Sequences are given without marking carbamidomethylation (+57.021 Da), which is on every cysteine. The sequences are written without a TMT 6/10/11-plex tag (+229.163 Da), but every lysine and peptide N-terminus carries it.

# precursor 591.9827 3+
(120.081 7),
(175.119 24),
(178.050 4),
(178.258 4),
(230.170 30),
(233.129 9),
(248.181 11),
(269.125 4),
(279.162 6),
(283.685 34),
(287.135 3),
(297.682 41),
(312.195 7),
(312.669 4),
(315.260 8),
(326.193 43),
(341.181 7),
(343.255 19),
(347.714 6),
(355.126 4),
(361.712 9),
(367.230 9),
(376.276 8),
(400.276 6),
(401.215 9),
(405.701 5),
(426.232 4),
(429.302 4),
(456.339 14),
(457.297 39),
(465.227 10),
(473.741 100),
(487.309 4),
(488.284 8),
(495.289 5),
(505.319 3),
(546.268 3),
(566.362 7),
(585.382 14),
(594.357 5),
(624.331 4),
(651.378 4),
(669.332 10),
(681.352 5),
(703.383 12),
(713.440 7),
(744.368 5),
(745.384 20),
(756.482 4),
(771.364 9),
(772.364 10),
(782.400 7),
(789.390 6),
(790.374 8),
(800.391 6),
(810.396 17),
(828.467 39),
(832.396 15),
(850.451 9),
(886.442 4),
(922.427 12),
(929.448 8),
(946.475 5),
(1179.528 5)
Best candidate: LIEQDPYERPER (0.99)
Formula: C75[13C]4H125N20[15N]O25
Theoretical neutral mass: 1772.9260 Da
Precursor mass error: +0.2 ppm
Intensity explained: 44%
Observed mass: 1772.926 Da
Ion assignments:
mz,ion
175.119,y1
401.215,y3
279.162,y4(2+)
946.475,y7
473.741,y7(2+)
343.255,b1
456.339,b2
585.382,b3
713.440,b4
828.467,b5
287.135,y2-NH3
669.332,y5-NH3
832.396,y6-NH3
929.448,y7-NH3
465.227,y7-NH3(2+)
315.260,a1
546.268,internal PYER
772.364,internal PYERPE
230.170,intact tag

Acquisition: Species: Cricetulus griseus. Sample conditions: tmt channels: CHO-K1-IgG cells, CHL-YN-IgG cells, lung tissue (triplicates); fraction: 23. Protein digestion was performed with trypsin. MS/MS on Orbitrap Fusion Lumos, fragmentation by HCD.